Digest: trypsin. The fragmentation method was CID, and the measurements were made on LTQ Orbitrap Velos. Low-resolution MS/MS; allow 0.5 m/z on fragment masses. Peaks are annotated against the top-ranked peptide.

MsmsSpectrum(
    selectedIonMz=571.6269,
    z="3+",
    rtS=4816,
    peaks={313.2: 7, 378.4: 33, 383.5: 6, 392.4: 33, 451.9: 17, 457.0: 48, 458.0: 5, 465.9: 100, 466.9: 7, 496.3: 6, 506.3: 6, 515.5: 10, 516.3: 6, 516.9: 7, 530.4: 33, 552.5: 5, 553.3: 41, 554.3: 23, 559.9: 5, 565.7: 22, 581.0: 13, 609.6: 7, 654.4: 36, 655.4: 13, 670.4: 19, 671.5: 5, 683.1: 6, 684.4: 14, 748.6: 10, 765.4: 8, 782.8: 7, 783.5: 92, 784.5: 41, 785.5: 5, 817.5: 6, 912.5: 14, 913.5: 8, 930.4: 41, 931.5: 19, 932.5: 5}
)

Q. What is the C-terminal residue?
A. K, that is, lysine.

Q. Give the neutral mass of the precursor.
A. 1711.859 Da, which is the difference m/z − 1.00728 multiplied by 3.

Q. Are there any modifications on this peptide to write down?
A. No, none.

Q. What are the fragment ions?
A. 465.9 [y8++ or b8++] | 783.5 [b7 or y7] | 457.0 [b8-H2O++ or y8-H2O++] | 930.4 [y8] | 553.3 [y5] | 654.4 [y6] | 392.4 [y7++ or b7++] | 530.4 [b9++] | 565.7 [prec-H2O+++] | 931.5 [y8 isotope] | 912.5 [b8-H2O or y8-H2O] | 684.4 [b6] | 581.0 [b10++] | 655.4 [y6 isotope] | 748.6 [b13++] | 515.5 [y9++] | 609.6 [b11++] | 683.1 [b12++] | 496.3 [y4] | 506.3 [y9-H2O++]

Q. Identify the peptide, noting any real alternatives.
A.
#1 IGRDELVFETGFMAK, 0.99